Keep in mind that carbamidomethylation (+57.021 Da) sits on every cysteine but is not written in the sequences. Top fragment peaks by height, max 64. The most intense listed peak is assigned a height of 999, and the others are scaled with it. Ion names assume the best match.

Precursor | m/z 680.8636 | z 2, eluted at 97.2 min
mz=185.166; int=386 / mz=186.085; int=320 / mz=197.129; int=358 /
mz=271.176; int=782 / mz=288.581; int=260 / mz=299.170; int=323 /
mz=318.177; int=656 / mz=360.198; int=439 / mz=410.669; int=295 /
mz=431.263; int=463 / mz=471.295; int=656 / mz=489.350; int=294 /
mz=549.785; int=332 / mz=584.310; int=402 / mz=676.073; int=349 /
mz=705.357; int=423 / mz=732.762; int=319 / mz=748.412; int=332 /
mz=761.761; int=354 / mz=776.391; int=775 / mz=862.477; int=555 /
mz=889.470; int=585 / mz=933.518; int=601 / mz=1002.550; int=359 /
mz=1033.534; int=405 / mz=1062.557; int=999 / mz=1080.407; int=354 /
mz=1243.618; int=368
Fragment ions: 318.177 is y3 +GNK; 431.263 is y4 +I; 862.477 is y8; 933.518 is y9 +A; 1062.557 is y10 +E; 186.085 is b3 +AGG; 299.170 is b4 +L; 271.176 is a4
Shortlist:
  AGGLEANGLFIGNK [90%]
Theoretical neutral mass: 1359.7147 Da
Intensity explained: 37%
From protein: Uncharacterized protein aq_1439 (aq_1439, O67428)
Measured neutral mass: 1359.713 Da
Order not shown by the fragments: A1-G3, N7-F10, G12-K14
Further peaks fit a co-eluting peptide: LVM[Oxidation]ILANTDSIR/2 at m/z 681.38, with 705.357 is y6; 776.391 is y7; 889.470 is y8; 1002.550 is y9

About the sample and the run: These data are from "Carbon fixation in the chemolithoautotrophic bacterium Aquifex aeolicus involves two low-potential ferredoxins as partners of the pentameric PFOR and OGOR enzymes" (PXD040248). Source organism: Aquifex aeolicus. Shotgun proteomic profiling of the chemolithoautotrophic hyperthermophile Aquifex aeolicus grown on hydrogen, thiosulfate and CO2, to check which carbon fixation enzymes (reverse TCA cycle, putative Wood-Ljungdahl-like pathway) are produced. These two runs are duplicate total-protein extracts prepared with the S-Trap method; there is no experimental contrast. Recorded for this sample: strain: VF5; material: cells; medium: SME mineral medium with H2/CO2 and thiosulfate; time: late exponential phase; extract: soluble fraction. Digested with trypsin. Instrument and fragmentation method: Q Exactive, HCD.